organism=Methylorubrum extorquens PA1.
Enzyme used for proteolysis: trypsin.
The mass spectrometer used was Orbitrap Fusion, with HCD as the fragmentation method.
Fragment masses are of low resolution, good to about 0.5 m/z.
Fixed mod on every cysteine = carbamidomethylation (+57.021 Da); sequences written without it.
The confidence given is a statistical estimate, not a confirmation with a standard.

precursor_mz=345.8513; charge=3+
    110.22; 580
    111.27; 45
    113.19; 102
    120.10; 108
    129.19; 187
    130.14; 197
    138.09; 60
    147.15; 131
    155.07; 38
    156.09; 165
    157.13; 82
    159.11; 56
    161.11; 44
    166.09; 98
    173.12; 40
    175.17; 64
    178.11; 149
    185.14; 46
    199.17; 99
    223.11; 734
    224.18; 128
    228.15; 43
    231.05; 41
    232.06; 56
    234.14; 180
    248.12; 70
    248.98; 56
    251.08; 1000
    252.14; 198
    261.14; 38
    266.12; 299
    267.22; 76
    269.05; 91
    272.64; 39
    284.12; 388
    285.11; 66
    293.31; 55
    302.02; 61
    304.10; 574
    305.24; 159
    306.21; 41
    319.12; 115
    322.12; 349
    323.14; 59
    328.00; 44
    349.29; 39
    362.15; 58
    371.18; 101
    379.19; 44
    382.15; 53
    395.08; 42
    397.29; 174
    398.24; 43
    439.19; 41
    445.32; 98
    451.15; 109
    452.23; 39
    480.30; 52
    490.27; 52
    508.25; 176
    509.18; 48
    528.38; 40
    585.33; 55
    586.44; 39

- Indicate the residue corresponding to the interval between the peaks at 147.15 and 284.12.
  Between the peaks lies a gap of 136.97, matching histidine (H), for which the residue mass is 137.06.

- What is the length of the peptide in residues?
  9 residues in total.

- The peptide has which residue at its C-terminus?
  Lysine, i.e. K.

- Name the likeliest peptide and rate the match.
  HIAEGMLHK (prob. 99%)

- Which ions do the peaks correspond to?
  y1 at 147.15, y2 at 284.12, y3 at 397.29, y3++ at 199.17, y5 at 585.33, b2 at 251.08, b3 at 322.12, b4 at 451.15, b5 at 508.25, b8++ at 445.32, y2-H2O at 266.12, y3-H2O at 379.19, b3-H2O at 304.10, a2 at 223.11, H immonium at 110.22, y3 isotope at 398.24, b4 isotope at 452.23, b5 isotope at 509.18

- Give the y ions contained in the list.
  y1, y2, y3 and y5.

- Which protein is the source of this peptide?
  Catalase (BK022_07855, A0A1S1P294), residues 110 to 118 (not unique: other genes encoding it, 2).

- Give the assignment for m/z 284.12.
  Ion: y2. m/z: 284.12. Corresponds to the last 2 residues (HK), charge 1+.

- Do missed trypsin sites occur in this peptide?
  No.